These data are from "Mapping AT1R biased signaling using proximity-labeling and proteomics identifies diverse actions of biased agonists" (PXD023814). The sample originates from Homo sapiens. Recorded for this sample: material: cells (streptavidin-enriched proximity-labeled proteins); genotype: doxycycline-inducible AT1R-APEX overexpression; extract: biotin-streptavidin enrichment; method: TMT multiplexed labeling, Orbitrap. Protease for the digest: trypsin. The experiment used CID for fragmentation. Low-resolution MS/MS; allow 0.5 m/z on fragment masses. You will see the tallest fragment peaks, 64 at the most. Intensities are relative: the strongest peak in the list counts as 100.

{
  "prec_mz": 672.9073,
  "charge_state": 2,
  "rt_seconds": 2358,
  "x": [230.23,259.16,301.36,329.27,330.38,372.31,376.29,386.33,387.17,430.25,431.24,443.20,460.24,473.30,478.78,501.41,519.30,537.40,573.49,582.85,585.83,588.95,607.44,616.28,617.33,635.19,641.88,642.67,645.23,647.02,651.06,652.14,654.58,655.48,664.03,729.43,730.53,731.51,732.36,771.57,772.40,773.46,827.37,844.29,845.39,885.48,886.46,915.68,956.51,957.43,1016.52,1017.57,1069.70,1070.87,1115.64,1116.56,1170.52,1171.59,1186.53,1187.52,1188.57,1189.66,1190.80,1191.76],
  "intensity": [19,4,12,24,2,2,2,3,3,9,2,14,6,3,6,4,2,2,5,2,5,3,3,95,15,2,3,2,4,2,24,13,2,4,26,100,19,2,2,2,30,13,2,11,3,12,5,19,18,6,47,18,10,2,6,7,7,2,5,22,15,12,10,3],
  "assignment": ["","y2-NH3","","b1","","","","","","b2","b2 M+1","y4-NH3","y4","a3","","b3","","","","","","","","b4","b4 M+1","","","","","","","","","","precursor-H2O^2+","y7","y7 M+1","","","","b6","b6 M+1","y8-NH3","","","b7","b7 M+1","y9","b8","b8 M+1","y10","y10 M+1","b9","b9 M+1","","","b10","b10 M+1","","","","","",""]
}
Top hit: [TMT6plex]-VTADGVIALTR
Conf.: high
Mods: a TMT 6/10/11-plex tag on the N-terminus | Formula: C56[13C]4H106N15[15N]O18 | Calculated monoisotopic mass: 1343.7976 Da | Protein match: Tetratricopeptide repeat protein 28 (TTC28, Q96AY4) | Organism: Homo sapiens | Observed mass: 1343.800 Da | Order not shown by the fragments: G5-V6